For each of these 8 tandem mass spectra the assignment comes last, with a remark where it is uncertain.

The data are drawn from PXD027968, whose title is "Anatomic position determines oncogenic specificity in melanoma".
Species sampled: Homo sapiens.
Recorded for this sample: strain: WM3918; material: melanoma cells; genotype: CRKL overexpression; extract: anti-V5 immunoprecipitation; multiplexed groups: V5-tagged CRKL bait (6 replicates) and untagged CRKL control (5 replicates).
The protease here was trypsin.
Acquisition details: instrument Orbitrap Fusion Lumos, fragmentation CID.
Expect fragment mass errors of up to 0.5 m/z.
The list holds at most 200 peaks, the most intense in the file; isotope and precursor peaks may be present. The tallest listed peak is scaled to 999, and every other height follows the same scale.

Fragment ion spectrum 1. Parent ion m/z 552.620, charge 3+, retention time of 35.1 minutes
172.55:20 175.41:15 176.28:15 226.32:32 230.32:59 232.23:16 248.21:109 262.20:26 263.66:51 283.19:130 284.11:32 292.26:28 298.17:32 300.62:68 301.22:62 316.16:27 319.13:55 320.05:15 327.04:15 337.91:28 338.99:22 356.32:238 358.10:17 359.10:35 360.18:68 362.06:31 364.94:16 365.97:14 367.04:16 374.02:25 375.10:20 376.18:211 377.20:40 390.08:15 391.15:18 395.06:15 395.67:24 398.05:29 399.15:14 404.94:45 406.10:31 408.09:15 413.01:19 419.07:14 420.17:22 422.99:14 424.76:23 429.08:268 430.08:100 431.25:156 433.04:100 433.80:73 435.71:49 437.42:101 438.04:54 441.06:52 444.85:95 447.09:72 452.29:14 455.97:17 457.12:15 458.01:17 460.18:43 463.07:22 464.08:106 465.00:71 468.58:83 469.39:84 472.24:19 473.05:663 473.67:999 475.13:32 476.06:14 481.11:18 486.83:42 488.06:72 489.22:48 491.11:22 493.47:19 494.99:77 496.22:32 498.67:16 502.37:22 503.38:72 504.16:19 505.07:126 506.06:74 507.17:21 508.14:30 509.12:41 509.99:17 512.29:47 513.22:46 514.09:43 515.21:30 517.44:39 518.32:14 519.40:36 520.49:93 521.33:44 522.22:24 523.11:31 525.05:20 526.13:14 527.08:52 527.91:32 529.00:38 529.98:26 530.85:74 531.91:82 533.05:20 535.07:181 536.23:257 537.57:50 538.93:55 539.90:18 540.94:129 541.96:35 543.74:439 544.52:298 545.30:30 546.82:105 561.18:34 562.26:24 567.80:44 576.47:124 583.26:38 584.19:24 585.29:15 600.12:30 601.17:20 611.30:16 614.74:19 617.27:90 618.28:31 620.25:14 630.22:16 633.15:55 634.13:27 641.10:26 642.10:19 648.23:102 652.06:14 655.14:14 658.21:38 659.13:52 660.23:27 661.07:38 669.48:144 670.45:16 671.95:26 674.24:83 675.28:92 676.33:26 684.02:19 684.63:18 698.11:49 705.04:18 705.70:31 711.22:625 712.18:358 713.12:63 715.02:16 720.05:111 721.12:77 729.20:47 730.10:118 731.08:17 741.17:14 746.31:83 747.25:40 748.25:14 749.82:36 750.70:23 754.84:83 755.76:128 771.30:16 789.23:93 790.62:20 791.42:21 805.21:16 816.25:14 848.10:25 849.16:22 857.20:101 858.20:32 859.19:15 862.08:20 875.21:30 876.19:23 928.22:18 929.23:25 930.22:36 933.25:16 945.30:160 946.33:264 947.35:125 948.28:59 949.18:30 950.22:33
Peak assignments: b2 (429.08) | b2 13C (430.08) | b7++ (433.04) | y9-H2O++ (464.08) | b8++ (468.58) | y9++ (473.67) | y4 (505.07) | b10++ (576.47) | b4 (583.26) | y5 (633.15) | y5 13C (634.13) | b11++ (669.48) | b5 (711.22) | b5 13C (712.18) | y6 (720.05) | y9 (945.30)
Top hit: (tmt)-QAPGQPGASQWGSR
Probability correct: 99%
Mods: a TMT 6/10/11-plex tag on the N-terminus
Theoretical neutral mass: 1654.8379 Da

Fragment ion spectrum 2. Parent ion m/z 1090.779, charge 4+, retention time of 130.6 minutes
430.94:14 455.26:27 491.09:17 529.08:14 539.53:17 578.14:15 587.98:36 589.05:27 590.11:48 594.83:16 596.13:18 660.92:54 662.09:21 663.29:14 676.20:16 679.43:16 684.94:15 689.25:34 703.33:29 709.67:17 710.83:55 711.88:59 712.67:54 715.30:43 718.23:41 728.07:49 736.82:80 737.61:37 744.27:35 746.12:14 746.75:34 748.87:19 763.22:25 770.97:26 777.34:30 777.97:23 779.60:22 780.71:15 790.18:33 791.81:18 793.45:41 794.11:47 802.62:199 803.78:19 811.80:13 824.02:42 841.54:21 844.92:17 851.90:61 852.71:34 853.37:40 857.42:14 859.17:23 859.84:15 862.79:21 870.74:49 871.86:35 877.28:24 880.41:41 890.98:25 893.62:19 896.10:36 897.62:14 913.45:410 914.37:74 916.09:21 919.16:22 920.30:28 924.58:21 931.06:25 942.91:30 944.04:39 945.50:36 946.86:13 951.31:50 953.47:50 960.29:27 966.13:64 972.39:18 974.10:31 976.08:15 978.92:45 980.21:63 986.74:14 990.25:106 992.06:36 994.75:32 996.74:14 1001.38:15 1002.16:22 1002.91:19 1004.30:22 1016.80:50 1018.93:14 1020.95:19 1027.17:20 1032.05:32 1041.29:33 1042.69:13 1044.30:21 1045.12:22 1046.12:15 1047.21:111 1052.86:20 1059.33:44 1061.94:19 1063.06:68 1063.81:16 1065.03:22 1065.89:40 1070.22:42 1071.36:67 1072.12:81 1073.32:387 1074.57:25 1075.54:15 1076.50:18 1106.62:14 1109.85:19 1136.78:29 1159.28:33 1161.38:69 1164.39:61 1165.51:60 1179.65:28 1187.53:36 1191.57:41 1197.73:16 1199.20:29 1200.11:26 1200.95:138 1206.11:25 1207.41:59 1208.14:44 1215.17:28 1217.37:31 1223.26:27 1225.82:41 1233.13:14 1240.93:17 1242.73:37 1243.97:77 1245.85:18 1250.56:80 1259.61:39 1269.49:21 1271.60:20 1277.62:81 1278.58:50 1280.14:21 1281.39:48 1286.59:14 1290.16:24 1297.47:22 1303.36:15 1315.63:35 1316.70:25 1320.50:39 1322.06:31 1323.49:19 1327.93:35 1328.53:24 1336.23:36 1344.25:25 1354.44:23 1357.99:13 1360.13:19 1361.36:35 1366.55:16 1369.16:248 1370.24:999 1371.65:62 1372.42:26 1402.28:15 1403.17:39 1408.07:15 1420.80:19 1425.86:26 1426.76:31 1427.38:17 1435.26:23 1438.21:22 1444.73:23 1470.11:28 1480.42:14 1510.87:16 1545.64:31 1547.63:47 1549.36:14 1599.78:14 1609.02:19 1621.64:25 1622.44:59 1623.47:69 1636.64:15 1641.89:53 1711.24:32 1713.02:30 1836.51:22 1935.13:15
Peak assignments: b14-H2O++ (802.62) | y24+++ (913.45) | y24++ (1369.16)
Top hit: (tmt)-DNTTGSNSSLNTSLPSPGAWPYSASDNSFTNVHSTSAK(tmt) picked at isotope +2
Probability correct: 35%
Other possibilities: something unlisted - 65%

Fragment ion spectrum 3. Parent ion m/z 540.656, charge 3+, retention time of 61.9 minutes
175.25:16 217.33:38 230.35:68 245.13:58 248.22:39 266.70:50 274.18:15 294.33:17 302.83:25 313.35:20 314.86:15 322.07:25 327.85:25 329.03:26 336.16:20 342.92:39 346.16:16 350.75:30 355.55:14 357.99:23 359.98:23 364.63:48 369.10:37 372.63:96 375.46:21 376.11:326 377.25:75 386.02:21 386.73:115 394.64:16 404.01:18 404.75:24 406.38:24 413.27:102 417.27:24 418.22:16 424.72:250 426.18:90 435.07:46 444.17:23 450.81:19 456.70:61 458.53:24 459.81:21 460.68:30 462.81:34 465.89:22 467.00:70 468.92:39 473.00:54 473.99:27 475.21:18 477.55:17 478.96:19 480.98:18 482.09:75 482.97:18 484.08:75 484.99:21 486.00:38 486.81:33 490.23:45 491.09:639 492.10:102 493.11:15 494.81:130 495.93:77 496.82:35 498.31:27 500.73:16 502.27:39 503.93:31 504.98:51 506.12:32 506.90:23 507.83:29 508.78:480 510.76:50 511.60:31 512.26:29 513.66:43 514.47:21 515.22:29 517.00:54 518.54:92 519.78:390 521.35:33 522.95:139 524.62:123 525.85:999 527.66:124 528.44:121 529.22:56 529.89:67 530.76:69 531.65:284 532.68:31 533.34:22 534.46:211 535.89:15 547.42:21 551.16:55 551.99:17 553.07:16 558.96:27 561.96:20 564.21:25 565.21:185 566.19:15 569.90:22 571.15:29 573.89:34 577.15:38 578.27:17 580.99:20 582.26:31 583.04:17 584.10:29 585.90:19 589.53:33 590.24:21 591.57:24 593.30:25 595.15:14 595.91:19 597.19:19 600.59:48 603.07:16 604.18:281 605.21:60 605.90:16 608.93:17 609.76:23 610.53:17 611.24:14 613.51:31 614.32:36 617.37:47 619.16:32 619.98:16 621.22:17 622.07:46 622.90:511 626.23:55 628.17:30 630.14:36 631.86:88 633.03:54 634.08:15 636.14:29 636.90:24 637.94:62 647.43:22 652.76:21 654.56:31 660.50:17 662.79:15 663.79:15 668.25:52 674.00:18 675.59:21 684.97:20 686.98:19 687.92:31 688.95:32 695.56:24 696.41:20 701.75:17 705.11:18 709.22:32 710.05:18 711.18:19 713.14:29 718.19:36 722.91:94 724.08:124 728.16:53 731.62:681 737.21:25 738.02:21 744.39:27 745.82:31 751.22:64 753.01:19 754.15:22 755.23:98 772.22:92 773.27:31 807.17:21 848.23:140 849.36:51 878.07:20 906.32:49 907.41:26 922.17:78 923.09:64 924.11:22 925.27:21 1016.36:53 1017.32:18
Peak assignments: y1 (376.11) | y1 13C (377.25) | b5++ (386.73) | y5++ (424.72) | b6-H2O++ (426.18) | y2 (491.09) | y2 13C (492.10) | b7++ (508.78) | y7++ (525.85) | prec-H2O+++ (534.46) | b8++ (565.21) | y3 (604.18) | y3 13C (605.21) | b9++ (622.90) | b5-NH3 (755.23) | b5 (772.22) | b5 13C (773.27) | y5 (848.23) | y5 13C (849.36) | b7 (1016.36) | b7 13C (1017.32)
Top hit: (tmt)-RPSTTPFIDK(tmt)
Probability correct: 99%
Mods: a TMT 6/10/11-plex tag on the N-terminus and a TMT 6/10/11-plex tag on K10
Theoretical neutral mass: 1618.9448 Da

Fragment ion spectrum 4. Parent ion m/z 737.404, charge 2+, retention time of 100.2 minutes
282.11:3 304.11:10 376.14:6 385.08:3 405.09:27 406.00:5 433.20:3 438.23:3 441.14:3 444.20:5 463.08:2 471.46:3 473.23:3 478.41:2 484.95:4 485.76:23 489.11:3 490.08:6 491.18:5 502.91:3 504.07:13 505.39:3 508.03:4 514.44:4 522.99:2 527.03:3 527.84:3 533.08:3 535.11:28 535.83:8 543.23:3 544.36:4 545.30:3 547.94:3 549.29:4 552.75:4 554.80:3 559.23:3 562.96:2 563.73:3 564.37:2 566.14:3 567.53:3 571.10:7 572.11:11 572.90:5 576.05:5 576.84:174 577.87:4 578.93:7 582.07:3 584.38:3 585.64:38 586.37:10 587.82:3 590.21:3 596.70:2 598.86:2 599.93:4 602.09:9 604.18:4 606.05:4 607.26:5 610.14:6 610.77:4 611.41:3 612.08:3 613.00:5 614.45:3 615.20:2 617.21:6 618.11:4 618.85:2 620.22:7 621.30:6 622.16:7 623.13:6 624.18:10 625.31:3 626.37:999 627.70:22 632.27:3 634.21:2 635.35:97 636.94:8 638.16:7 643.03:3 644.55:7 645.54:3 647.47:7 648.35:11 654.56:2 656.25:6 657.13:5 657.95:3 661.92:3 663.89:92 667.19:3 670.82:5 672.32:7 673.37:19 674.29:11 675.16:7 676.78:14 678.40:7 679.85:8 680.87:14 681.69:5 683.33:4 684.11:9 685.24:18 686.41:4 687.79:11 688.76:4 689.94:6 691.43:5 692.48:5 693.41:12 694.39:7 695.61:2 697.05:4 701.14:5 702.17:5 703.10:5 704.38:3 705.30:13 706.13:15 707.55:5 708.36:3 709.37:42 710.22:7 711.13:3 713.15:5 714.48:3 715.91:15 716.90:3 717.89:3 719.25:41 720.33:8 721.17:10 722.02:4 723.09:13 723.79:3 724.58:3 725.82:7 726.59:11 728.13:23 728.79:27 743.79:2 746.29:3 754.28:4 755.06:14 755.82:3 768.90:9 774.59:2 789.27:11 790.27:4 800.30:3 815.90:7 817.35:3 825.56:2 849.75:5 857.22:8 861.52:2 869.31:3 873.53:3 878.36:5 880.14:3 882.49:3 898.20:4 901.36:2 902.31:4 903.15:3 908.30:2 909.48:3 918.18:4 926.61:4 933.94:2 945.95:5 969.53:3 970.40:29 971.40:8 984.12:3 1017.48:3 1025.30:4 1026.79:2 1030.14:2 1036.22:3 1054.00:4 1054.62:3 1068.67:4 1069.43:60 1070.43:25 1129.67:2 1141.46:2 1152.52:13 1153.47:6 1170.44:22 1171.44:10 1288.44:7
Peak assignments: y4 (405.09) | y4 13C (406.00) | prec-H2O++ (728.13) | b7 (970.40) | b7 13C (971.40) | b8 (1069.43) | b8 13C (1070.43) | b9 (1170.44) | b9 13C (1171.44)
Top hit: (tmt)-DVQIGDIVTVGE
Probability correct: 90%
Mods: a TMT 6/10/11-plex tag on the N-terminus
Theoretical neutral mass: 1472.7925 Da

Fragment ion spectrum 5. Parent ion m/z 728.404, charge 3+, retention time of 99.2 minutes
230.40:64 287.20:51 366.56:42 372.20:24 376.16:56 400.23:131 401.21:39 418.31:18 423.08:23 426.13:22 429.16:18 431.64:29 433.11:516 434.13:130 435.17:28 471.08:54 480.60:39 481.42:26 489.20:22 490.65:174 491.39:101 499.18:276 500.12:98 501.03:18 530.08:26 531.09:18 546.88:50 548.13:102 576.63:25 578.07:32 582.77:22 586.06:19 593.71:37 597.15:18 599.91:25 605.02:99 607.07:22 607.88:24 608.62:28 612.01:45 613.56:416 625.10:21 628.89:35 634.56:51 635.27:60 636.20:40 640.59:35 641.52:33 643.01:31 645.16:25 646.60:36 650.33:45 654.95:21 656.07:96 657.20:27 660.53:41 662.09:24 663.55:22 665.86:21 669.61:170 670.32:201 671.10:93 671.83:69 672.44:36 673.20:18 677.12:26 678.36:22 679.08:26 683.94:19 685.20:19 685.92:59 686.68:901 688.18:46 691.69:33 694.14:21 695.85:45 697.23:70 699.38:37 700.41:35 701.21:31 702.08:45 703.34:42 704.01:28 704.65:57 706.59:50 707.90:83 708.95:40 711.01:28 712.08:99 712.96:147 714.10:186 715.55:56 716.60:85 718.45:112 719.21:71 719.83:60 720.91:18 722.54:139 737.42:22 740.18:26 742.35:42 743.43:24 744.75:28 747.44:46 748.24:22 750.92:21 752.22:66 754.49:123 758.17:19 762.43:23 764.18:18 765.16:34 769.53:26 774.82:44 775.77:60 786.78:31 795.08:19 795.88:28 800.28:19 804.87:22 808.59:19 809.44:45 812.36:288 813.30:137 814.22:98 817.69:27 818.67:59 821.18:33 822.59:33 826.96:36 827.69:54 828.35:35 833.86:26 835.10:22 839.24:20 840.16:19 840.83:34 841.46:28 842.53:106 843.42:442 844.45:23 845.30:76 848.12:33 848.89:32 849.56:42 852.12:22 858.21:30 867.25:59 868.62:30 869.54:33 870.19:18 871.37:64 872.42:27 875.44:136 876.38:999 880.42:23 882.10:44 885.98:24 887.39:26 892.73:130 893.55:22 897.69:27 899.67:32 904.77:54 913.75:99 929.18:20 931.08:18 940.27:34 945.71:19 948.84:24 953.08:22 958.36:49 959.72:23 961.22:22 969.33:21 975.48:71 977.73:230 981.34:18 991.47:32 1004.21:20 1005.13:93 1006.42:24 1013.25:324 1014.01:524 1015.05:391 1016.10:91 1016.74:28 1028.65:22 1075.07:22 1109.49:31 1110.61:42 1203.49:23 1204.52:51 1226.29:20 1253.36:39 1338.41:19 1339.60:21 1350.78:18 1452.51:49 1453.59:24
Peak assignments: y1 (376.16) | b2 (400.23) | b2 13C (401.21) | y2 (433.11) | y2 13C (434.13) | b3 (499.18) | b3 13C (500.12) | y3 (548.13) | y9++ (605.02) | b9++ (613.56) | y4 (635.27) | b10++ (670.32) | y10++ (686.68) | prec-H2O+++ (722.54) | b6 (812.36) | b6 13C (813.30) | y13++ (843.42) | y6 (845.30) | b14++ (876.38) | y14++ (892.73) | b7 (975.48) | y8 (1109.49)
Top hit: (tmt)-GLVPTDYVEILPSDGK(tmt) + a sodium ion in place of a proton (+21.982 Da) (site open)
Probability correct: 90%

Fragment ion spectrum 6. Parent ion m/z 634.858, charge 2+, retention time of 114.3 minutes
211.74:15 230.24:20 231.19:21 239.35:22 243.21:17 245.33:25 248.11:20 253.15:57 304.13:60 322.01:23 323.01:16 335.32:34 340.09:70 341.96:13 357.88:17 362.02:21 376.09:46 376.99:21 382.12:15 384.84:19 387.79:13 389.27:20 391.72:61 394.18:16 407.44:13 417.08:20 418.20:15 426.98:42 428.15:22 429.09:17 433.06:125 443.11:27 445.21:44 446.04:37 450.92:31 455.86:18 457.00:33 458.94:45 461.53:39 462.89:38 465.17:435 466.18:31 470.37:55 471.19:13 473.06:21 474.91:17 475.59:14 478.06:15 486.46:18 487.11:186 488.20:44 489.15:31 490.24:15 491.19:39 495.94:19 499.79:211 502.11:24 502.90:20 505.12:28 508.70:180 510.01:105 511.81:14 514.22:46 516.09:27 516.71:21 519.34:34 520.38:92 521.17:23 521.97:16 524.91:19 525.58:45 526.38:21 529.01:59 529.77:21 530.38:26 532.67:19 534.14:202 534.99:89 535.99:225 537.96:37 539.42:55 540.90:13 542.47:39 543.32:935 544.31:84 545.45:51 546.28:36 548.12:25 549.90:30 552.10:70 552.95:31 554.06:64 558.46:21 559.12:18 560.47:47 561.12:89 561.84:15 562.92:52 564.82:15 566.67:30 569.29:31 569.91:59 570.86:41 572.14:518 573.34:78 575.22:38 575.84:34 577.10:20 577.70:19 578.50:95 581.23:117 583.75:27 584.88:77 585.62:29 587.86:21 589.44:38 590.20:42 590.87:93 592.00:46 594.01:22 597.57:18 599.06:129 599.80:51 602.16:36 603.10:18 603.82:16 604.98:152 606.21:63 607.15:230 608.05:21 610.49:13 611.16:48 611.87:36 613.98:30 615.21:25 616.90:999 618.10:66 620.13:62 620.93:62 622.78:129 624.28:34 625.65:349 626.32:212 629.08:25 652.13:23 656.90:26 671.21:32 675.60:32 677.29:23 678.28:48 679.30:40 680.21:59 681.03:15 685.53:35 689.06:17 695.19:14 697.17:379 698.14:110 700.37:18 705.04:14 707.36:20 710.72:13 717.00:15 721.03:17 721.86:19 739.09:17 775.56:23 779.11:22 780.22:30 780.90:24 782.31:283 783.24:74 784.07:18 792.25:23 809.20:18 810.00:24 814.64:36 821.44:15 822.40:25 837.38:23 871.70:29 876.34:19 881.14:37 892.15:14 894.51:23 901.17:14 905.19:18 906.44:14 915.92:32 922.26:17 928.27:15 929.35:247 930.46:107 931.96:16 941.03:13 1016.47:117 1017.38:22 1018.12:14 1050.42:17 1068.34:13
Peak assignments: y3-H2O (322.01) | y4 (487.11) | y4 13C (488.20) | b4 (572.14) | b4 13C (573.34) | prec-H2O++ (625.65) | y6 (697.17) | y6 13C (698.14) | b6 (782.31) | b6 13C (783.24) | y7-H2O (792.25) | b7 (929.35) | b7 13C (930.46) | b8 (1016.47) | b8 13C (1017.38)
Top hit: (tmt)-SAALPIFSSF
Probability correct: 99%
Mods: a TMT 6/10/11-plex tag on the N-terminus
Theoretical neutral mass: 1267.7015 Da

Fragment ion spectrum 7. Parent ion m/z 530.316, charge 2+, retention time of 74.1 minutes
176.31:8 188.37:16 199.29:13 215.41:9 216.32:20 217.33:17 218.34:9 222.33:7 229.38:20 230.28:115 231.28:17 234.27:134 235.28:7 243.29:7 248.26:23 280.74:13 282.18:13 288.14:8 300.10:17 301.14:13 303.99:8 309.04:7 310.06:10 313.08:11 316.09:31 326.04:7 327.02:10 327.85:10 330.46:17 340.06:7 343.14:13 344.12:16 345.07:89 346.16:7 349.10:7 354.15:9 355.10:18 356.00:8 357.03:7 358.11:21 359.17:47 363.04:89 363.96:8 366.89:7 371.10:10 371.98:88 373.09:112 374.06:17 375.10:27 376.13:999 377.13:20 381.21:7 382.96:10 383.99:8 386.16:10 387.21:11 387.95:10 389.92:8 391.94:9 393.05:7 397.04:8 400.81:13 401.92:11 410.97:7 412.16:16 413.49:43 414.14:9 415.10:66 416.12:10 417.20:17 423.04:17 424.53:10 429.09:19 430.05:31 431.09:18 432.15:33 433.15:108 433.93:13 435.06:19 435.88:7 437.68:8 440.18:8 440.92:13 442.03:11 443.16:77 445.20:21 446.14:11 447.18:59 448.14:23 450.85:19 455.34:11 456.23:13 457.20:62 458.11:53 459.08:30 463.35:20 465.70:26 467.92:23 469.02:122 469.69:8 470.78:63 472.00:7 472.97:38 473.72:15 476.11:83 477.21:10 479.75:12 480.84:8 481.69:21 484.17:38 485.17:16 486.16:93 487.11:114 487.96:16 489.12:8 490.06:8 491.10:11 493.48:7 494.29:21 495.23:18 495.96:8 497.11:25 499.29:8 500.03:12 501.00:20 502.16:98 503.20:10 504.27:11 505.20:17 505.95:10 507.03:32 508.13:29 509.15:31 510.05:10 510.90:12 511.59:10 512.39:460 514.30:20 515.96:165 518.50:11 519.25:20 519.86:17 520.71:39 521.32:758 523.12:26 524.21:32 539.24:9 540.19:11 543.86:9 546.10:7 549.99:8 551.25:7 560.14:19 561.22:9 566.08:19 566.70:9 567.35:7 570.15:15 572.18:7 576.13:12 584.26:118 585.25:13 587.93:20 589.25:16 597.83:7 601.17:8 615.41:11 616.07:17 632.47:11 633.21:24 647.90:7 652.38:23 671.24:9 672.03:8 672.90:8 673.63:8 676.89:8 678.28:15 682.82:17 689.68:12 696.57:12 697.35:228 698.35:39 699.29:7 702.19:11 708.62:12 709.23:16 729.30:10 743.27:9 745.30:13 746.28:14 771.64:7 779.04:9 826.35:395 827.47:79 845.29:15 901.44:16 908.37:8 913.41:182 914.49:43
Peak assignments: y3-H2O (345.07) | b1 (358.11) | y3 (363.04) | y3 13C (363.96) | a2 (443.16) | y4 (476.11) | y4 13C (477.21) | prec-H2O++ (521.32) | b3 (584.26) | b3 13C (585.25) | b4 (697.35) | b4 13C (698.35) | b5 (826.35) | b5 13C (827.47) | b6 (913.41) | b6 13C (914.49)
Top hit: (tmt)-QLLLESQ
Probability correct: 98%
Mods: a TMT 6/10/11-plex tag on the N-terminus
Theoretical neutral mass: 1058.6175 Da

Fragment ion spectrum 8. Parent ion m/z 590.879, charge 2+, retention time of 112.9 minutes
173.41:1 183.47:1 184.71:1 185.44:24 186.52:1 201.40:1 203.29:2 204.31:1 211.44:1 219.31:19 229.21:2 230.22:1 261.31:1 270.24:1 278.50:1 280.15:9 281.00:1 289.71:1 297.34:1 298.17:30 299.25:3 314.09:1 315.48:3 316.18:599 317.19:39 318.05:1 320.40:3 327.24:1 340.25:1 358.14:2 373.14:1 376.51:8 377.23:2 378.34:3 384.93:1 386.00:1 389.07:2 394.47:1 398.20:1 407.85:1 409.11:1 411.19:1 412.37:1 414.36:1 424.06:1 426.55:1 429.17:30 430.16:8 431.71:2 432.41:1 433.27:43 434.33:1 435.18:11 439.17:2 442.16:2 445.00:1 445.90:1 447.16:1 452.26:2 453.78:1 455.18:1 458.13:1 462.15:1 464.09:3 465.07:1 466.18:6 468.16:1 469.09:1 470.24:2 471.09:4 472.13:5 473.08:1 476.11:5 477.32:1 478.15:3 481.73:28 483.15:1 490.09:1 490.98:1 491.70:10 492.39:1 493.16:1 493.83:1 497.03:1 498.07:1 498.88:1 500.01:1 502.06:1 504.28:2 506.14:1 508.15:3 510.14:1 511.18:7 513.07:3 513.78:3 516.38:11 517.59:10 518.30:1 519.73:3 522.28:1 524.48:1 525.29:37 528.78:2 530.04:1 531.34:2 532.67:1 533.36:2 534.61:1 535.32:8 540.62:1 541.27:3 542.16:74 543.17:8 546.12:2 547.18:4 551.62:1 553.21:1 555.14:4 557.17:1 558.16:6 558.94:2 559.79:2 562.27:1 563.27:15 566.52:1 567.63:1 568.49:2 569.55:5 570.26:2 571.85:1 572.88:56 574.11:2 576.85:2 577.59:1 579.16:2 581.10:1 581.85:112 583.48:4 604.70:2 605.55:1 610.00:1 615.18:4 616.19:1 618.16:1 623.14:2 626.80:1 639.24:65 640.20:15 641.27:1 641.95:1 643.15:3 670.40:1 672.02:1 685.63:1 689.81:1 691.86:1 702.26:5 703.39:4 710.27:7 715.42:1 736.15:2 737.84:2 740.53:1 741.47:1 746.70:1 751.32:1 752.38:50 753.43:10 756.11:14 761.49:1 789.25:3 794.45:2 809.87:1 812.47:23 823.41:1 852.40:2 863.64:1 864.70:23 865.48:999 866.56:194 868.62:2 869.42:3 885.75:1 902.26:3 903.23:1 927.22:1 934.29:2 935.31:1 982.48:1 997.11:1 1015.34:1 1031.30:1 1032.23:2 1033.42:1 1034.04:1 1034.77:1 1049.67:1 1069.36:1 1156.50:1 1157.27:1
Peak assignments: y3-H2O (298.17) | y3 (316.18) | y4 (429.17) | y4 13C (430.16) | b3-NH3 (525.29) | prec-H2O++ (581.85) | b5 (752.38) | b5 13C (753.43) | b6 (865.48) | b6 13C (866.56)
Top hit: (tmt)-QLAPLLPSL
Probability correct: 99%
Mods: a TMT 6/10/11-plex tag on the N-terminus
Theoretical neutral mass: 1179.7430 Da